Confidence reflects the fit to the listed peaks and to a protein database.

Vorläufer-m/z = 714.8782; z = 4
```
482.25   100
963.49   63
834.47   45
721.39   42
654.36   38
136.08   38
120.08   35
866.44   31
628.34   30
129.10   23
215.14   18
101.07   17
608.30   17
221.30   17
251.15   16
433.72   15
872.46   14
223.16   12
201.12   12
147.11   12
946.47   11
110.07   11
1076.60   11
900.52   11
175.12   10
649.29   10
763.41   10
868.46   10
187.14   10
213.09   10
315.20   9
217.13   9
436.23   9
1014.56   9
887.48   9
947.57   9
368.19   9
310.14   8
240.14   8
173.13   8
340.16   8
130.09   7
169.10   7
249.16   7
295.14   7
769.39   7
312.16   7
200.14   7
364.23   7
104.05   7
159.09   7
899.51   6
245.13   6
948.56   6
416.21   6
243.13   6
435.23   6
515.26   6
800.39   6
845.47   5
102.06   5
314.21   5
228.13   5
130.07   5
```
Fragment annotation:
- immonium Q, 101.07
- immonium E, 102.06
- immonium H, 110.07
- immonium F, 120.08
- y(1)-H2O, 129.10
- y(1)-NH3, 130.09
- y(1), 147.11
- PA internal, 169.10
- y(2)-H2O, 200.14
- y(2)-NH3, 201.12
- PD internal, 213.09
- IE-CO internal, 215.14
- FP-CO internal, 217.13
- a(2), 223.16
- PAA internal, 240.14
- IE internal, 243.13
- FP internal, 245.13
- b(2), 251.15
- PPD internal, 310.14
- y(3), 315.20
- PNQ internal, 340.16
- b(3), 364.23
- PAAQ internal, 368.19
- y(8)^2, 433.72
- y(9)^2, 482.25
- b(5), 608.30
- PPDPNQ internal, 649.29
- y(6), 654.36
- b(6), 721.39
- b(13)^2, 763.41
- y(7), 769.39
- b(7), 834.47
- y(8), 866.44
- y(9)-NH3, 946.47
- y(9), 963.49
- b(9), 1076.60
Putative peptide: HLIEDLIIESSKFPAAQPPDPNQPAK at M+1, good
PTMs: none
Formula: C129H203N33O40
Monoisotopic mass: 2854.4865 Da
Cleavages seen: 13 of 25
Protein: Dematin (DMTN, Q08495)
Residues: 161-186
Protein's organism: Homo sapiens
Neutral mass: 2855.484 Da (M+1 peak)
Order taken from the database: H1-L2, E4-D5, I8-E9, S10-F13, P14-Q17, P21-Q23, P24-A25

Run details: The sample analysed here came from Homo sapiens. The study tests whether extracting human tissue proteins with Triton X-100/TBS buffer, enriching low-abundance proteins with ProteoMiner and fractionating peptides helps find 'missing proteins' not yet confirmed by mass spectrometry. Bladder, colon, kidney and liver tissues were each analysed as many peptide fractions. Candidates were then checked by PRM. Recorded for this sample: material: kidney tissue; method: LC-MS/MS, Q Exactive HF. Protein digestion was performed with trypsin. These are HCD spectra.